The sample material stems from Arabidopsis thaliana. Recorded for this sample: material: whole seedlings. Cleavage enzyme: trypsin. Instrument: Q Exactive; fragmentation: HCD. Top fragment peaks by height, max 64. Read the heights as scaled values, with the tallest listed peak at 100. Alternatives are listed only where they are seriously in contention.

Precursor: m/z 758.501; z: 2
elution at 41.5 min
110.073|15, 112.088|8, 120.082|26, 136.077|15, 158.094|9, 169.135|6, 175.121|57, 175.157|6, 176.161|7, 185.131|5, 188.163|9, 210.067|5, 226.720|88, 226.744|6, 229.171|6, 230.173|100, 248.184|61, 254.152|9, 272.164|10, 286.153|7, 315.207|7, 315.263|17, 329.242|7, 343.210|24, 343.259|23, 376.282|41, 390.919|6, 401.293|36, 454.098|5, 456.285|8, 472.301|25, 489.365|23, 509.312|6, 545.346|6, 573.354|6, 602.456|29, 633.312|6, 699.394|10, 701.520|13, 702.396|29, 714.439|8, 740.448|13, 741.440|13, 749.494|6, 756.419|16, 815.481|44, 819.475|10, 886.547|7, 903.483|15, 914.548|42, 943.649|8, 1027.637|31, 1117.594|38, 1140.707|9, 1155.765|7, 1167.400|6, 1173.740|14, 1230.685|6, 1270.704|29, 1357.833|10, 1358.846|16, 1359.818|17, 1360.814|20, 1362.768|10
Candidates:
1. (+229.16)-IETELVLLK(+229.16)	very strong, 99%
PTMs: a TMT 6/10/11-plex tag on the N-terminus and a TMT 6/10/11-plex tag on K9; Calculated mass: 1514.9689 Da; Share of listed intensity explained: 39%; Bonds covered: 8 of 8; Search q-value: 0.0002; Observed mass: 1514.987 Da
Fragment matches: 230.17 [whole tag]; 815.48 [b5]; 914.55 [b6]; 376.28 [y1]; 1027.64 [b7]; 602.46 [y3]; 702.40 [b4]; 472.30 [b2]; 489.37 [y2]; 343.26 [b1]; 315.26 [a1]; 1173.74 [y8]; 701.52 [y4]; 943.65 [y6]; 886.55 [a6]; 749.49 [prec-18^2]; 573.35 [b3]